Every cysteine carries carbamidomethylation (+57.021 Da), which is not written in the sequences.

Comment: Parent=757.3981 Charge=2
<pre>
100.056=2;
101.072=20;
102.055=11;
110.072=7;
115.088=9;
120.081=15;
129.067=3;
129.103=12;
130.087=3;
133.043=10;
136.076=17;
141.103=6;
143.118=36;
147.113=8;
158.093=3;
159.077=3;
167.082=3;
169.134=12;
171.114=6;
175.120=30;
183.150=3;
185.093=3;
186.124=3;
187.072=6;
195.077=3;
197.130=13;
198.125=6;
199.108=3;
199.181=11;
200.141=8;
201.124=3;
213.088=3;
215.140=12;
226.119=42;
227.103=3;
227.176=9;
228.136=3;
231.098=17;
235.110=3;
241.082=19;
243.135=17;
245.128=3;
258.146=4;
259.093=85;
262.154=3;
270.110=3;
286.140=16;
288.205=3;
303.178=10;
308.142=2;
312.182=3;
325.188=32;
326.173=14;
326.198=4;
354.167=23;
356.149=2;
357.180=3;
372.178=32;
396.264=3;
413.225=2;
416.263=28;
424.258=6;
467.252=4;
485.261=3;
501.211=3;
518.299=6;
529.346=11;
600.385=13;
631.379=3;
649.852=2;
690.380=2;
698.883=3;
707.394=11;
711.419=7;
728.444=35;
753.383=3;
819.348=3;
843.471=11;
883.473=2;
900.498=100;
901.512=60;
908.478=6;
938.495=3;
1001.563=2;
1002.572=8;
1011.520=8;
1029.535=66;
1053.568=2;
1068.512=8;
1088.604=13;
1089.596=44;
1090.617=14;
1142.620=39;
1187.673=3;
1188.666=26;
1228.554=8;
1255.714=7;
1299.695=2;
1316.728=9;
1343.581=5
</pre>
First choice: EEILEGDQAILQR, 99%
Molecular formula: C64H108N18O24
Theoretical neutral mass: 1512.7784 Da
Mass error: +2.2 ppm
Explained intensity: 52%
Bonds covered: 11 of 12
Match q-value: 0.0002
Observed mass: 1512.782 Da
Residues whose order the peaks leave open: none
Peaks accounted for: imm. Q (101.072); a1 (102.055); y1-NH3 (158.093); int(EG-CO) (159.077); y1 (175.120); int(EG) (187.072); int(IL-CO) (199.181); int(EI-CO) (215.140); int(IL) (227.176); a2 (231.098); b2-H2O (241.082); int(EI) (243.135); b2 (259.093); y2 (303.178); b3-H2O (354.167); b3 (372.178); y3 (416.263); b4-H2O (467.252); b4 (485.261); y4 (529.346); y5 (600.385); y6-NH3 (711.419); y6 (728.444); y7 (843.471); y8-NH3 (883.473); y8 (900.498); y9-H2O (1011.520); y9 (1029.535); y10 (1142.620); y11 (1255.714)
Likely also present: VPQVSTPTLVEVSR [z=2] - b2 (197.130); b3 (325.188); b4 (424.258); y9 (1001.563); y10 (1088.604); y11 (1187.673)

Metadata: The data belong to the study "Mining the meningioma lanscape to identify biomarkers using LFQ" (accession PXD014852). The biological source of the sample is Homo sapiens. Label-free global proteomics of surgically resected meningioma tissue and non-tumor controls (dura and arachnoid mater) from individual patients, analysed by WHO grade and radiological parameters to find prognostic markers. This deposit contains a single run from a meningioma tissue sample. Recorded for this sample: material: brain tumor tissue; clinical group: meningioma. Protein digestion was performed with trypsin. MS2 spectra: HCD, acquired on Q Exactive.